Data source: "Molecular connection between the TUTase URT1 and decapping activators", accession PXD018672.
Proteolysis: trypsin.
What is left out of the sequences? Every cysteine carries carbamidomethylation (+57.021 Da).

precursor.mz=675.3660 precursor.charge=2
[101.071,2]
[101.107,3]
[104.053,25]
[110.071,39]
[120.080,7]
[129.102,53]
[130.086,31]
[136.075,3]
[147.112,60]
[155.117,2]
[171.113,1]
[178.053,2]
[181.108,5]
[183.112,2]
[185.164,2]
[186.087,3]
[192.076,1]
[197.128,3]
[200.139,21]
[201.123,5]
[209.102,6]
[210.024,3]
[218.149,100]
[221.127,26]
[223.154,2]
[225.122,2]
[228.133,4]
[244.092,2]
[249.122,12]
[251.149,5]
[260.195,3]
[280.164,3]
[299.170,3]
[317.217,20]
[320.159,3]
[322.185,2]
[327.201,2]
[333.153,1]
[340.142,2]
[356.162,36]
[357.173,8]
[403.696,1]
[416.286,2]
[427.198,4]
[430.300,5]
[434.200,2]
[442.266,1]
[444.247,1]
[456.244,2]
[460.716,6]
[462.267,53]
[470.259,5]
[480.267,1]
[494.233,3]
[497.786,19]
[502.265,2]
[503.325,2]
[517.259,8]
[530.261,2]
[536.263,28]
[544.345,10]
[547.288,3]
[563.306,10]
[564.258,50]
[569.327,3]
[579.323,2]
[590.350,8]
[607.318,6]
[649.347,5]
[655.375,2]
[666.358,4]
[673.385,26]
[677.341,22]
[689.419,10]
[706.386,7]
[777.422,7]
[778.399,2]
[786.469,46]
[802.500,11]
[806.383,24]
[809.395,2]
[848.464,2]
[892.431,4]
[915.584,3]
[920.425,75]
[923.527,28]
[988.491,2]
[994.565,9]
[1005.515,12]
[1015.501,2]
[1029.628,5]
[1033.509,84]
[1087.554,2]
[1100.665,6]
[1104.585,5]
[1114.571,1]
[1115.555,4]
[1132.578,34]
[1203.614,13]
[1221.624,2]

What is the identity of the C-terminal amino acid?
K, lysine.

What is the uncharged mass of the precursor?
1348.717 Da, from (m/z − 1.00728) × 2.

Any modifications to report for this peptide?
Yes, modified as follows: cyclisation to pyroglutamate on the N-terminus.

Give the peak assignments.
{"101.07": "imm Q", "101.11": "imm K", "104.05": "imm M", "110.07": "imm H", "129.10": "y1-H2O", "130.09": "y1-NH3", "147.11": "y1", "171.11": "int. VA", "181.11": "int. AH-CO", "197.13": "a2", "200.14": "y2-H2O", "201.12": "y2-NH3", "209.10": "int. AH", "218.15": "y2", "223.15": "int. HL-CO", "225.12": "b2", "228.13": "int. NL", "244.09": "int. EN", "251.15": "int. HL", "317.22": "y3", "322.19": "int. AHL", "327.20": "int. NLV", "340.14": "int. MAH", "356.16": "b3", "357.17": "int. LEN", "403.70": "b7^2+", "427.20": "b4", "430.30": "y4", "456.24": "int. ENLV", "460.72": "b8^2+", "462.27": "y8^2+", "470.26": "int. LENL", "494.23": "int. HLEN", "497.79": "y9^2+", "517.26": "b9^2+", "536.26": "a5", "544.35": "y5", "563.31": "y10^2+", "564.26": "b5", "649.35": "a6", "655.38": "y6-H2O", "666.36": "prec-H2O^2+", "673.39": "y6", "677.34": "b6", "786.47": "y7", "806.38": "b7", "892.43": "a8", "920.43": "b8", "923.53": "y8", "994.57": "y9", "1005.52": "a9", "1015.50": "b9-H2O", "1033.51": "b9", "1104.59": "a10", "1114.57": "b10-H2O", "1115.56": "b10-NH3", "1132.58": "b10", "1203.61": "b11"}

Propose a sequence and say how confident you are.
(pyro)-QLMAHLENLVAK [firm, 99%]

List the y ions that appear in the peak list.
y1, y2, y3, y4, y5, y6, y7, y8, y9 and y10.

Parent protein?
UTP:RNA uridylyltransferase 1 (URT1, O64642), residues 457 to 468 (shared; other genes: 3).

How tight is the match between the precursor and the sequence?
theoretical_mz=675.3659; error=+0.1 ppm.